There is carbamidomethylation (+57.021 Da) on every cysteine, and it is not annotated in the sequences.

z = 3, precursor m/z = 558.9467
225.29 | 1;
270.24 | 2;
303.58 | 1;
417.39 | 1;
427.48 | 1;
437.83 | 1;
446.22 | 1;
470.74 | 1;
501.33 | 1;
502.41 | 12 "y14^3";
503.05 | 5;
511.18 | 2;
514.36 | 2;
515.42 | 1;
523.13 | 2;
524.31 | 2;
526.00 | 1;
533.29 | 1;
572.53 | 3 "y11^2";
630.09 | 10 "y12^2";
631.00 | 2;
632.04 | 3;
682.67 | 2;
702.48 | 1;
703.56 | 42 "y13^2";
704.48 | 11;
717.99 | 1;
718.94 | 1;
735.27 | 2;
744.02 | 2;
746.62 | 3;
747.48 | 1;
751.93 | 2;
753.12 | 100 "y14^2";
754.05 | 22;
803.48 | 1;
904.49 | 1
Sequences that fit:
#1 AVVFDASHLSDSDALK	0.99
Elemental formula: C73H115N19O26
Bonds covered: 4 of 15
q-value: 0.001
Protein: 3-oxoacyl-(Acyl-carrier-protein) reductase (PP_0581, Q88QB3)
Position in protein: 96-111
Observed mass: 1673.818 Da

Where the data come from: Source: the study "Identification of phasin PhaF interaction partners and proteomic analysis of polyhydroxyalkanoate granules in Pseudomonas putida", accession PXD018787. The sample is from Pseudomonas putida KT2440. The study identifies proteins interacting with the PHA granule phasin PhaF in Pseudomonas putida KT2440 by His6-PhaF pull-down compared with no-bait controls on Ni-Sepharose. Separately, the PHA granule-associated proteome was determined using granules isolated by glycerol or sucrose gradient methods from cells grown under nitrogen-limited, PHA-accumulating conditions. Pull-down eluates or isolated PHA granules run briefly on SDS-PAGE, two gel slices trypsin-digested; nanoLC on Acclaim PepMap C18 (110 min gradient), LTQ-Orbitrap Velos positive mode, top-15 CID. The sample: strain: KT2440; material: PHA granules; medium: M63 nitrogen-limited minimal medium with 15 mM sodium octanoate; time: 24 hours; extract: sucrose gradient granule isolation. enzyme=trypsin. Tandem mass spectra were obtained on LTQ Orbitrap Velos by means of CID fragmentation. MS2 resolution: low (0.5 m/z tolerance).